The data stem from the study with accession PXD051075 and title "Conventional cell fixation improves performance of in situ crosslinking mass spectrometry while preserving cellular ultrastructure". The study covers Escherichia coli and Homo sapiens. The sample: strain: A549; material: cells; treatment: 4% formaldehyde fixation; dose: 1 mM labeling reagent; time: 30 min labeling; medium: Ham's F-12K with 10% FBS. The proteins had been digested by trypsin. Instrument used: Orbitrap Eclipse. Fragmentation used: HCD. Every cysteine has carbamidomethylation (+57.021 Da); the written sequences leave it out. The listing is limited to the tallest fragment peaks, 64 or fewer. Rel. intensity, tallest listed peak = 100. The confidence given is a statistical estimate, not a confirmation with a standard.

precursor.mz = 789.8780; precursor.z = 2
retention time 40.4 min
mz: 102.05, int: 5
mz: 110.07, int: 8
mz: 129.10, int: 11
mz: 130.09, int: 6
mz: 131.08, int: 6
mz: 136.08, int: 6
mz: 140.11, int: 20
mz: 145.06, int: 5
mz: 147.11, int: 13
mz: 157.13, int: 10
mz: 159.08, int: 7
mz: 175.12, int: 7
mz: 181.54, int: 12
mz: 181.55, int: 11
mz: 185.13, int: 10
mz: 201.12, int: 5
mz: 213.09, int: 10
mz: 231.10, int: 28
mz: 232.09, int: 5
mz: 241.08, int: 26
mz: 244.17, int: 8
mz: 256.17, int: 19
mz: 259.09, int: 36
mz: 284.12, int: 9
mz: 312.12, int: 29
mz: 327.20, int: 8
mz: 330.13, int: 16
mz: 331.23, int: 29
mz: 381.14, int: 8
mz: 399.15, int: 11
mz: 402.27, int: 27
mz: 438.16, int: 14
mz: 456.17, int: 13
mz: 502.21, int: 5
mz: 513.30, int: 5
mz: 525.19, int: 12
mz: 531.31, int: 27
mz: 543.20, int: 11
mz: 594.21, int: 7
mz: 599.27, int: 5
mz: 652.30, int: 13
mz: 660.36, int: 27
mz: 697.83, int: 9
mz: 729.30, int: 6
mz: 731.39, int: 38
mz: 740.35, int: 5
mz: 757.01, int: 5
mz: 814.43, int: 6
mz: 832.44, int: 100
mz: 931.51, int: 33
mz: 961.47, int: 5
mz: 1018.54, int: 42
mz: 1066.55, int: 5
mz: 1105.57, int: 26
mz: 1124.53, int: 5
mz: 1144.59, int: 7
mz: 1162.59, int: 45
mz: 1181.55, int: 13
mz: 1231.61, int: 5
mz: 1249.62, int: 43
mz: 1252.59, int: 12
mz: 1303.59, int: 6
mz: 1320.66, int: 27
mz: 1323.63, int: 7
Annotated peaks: y1 +K = 147.11 | y2 +K[Propionyl] = 331.23 | y3 +A = 402.27 | y4 +E = 531.31 | y5 +E = 660.36 | y6 +A = 731.39 | y7 +T = 832.44 | y8 +V = 931.51 | y9 +S = 1018.54 | y10 +S = 1105.57 | y11 +G = 1162.59 | y12 +S = 1249.62 | y13 +A = 1320.66 | b2 +EE = 259.09 | b3 +A = 330.13 | y1-18 = 129.10 | y1-17 = 130.09 | y4-18 = 513.30 | y7-18 = 814.43 | y11-18 = 1144.59 | y12-18 = 1231.61 | b2-18 = 241.08 | b3-18 = 312.12 | b4-18 = 399.15 | b5-18 = 456.17 | b6-18 = 543.20 | b8-18 = 729.30 | a1 = 102.05 | a2 = 231.10 | int. AS-28 = 131.08 | int. SG = 145.06 | int. AS = 159.08 | int. VT = 201.12 | int. SGS = 232.09 | int. AK[Propionyl] = 256.17
Peptide: EEASGSSVTAEEAK[Propionyl]K, highly likely
Modifications: propionylation on K14 | Theoretical neutral mass: 1577.7421 Da | Mass error: -0.4 ppm | Explained intensity: 75% | Precursor neutral mass: 1577.741 Da